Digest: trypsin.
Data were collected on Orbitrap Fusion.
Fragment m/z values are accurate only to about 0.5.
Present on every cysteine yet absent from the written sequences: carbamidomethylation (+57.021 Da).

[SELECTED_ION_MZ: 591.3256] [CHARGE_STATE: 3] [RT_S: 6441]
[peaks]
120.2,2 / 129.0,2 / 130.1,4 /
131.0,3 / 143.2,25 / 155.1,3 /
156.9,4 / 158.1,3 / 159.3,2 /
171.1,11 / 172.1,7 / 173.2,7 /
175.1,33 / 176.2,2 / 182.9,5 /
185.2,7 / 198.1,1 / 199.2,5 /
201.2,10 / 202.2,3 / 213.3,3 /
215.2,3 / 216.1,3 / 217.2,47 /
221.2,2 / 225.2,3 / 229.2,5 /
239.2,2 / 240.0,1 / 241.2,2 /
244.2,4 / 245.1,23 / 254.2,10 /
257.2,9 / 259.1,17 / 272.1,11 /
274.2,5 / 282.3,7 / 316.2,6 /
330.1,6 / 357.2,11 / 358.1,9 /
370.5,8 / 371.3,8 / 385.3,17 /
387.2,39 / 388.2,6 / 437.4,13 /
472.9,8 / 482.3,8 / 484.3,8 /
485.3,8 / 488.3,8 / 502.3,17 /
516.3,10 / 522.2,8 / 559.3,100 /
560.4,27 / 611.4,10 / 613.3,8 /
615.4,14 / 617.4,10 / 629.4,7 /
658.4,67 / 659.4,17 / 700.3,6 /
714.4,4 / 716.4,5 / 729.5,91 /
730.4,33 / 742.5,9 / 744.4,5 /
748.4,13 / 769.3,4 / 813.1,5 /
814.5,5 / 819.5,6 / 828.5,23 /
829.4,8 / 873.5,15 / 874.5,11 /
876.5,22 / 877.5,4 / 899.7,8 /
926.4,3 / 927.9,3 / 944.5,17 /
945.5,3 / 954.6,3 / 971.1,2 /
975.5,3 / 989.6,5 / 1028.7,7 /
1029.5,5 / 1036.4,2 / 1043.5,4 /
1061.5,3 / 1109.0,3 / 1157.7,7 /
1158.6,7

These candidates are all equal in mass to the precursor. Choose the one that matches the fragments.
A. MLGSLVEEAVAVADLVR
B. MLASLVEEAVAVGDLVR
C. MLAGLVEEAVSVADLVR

It's B: MLASLVEEAVAVGDLVR. Matched b and y ions by option: 8 for A, 20 for B and 8 for C.

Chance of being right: 99%
Annotation: 175.1 is y1, 217.2 is a2, 245.1 is b2, 257.2 is y2-NH3, 274.2 is y2, 316.2 is b3, 385.3 is b4-H2O, 387.2 is y3, 388.2 is y3 isotope, 437.4 is b8++, 472.9 is b9++, 484.3 is y4-H2O, 488.3 is a5, 502.3 is y4, 516.3 is b5, 522.2 is b10++, 559.3 is y5, 560.4 is y5 isotope, 615.4 is b6, 658.4 is y6, 659.4 is y6 isotope, 716.4 is a7, 729.5 is y7, 730.4 is y7 isotope, 744.4 is b7, 828.5 is y8, 829.4 is y8 isotope, 873.5 is b8, 874.5 is b8 isotope, 899.7 is y9, 944.5 is b9, 945.5 is b9 isotope, 1028.7 is y10, 1029.5 is y10 isotope, 1043.5 is b10, 1157.7 is y11